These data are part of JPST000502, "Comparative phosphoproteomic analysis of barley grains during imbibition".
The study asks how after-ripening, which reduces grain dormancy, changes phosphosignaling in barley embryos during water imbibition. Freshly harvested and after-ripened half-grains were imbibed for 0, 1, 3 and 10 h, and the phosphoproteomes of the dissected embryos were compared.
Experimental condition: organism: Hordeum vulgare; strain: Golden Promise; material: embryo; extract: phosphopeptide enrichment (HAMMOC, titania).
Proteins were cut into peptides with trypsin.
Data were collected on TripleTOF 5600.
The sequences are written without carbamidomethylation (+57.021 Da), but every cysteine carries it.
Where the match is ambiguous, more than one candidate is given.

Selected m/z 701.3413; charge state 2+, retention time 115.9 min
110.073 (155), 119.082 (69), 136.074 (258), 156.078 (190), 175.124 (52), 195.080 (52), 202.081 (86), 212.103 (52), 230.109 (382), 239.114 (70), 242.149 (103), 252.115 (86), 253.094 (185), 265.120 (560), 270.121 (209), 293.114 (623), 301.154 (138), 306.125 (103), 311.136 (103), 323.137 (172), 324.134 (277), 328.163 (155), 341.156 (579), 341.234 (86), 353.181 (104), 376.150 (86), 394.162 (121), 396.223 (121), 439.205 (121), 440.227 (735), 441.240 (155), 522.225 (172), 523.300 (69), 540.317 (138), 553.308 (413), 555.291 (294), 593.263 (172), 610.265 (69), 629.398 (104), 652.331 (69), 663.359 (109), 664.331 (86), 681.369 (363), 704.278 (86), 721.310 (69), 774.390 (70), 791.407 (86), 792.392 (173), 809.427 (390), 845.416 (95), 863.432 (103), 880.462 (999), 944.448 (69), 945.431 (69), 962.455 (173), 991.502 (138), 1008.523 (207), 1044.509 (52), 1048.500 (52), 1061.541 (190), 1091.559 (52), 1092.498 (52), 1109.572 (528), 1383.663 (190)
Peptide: YETQAQQIVANH - possible; or YETQAQQLVANH - possible
The I/L forms fit the peaks equally well.
Neutral mass: 1400.668 Da
Peaks accounted for, taking the likeliest candidate: 110.073: imm(H); 136.074: imm(Y); 156.078: y1; 242.149: int. QI; 253.094: y2-NH3; 265.120: a2; 270.121: y2; 293.114: b2; 324.134: y3-NH3; 328.163: int. QAQ; 341.156: y3; 376.150: b3-H2O; 394.162: b3; 440.227: y4; 522.225: b4; 553.308: y5; 555.291: y10 2+; 593.263: b5; 664.331: y6-NH3; 681.369: y6; 704.278: b6-NH3; 721.310: b6; 792.392: y7-NH3; 809.427: y7; 863.432: y8-NH3; 880.462: y8; 944.448: b8-H2O; 945.431: b8-NH3; 962.455: b8; 991.502: y9-NH3; 1008.523: y9; 1044.509: b9-NH3; 1061.541: b9; 1091.559: y10-H2O; 1109.572: y10